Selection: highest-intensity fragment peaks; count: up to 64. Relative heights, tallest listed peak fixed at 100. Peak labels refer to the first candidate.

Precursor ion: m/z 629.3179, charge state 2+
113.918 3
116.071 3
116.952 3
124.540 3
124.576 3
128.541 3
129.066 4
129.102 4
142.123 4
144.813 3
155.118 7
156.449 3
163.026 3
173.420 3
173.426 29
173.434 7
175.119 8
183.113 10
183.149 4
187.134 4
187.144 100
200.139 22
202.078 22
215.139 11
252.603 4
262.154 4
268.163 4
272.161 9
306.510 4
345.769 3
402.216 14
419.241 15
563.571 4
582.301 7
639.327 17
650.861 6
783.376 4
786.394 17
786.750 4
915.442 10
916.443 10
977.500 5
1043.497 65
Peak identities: 175.119 is y1 +R, 419.241 is y3 +PF, 582.301 is y4 +Y, 639.327 is y5 +G, 786.394 is y6 +F, 915.442 is y7 +E, 1043.497 is y9 +GA, 215.139 is b2 +TI, 272.161 is b3 +G, 402.216 is y3-NH3, 187.144 is a2, 129.066 is GA internal, 916.443 is y7 isotope
Call: TIGAEFGYPFR
Posterior probability: 0.99
Lower-ranked matches: -
Modified residues: none
Monoisotopic mass: 1256.6190 Da
Mass error: +1.8 ppm
Bonds covered: 8 of 10
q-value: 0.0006
Protein match: Synaptophysin-like protein 1 (SYPL1, B5X1S1)
Residues: 60-70

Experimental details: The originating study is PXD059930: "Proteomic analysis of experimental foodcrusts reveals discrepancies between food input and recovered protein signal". The enzyme used for digestion was trypsin. Tandem mass spectra were obtained on Orbitrap Fusion by means of HCD fragmentation.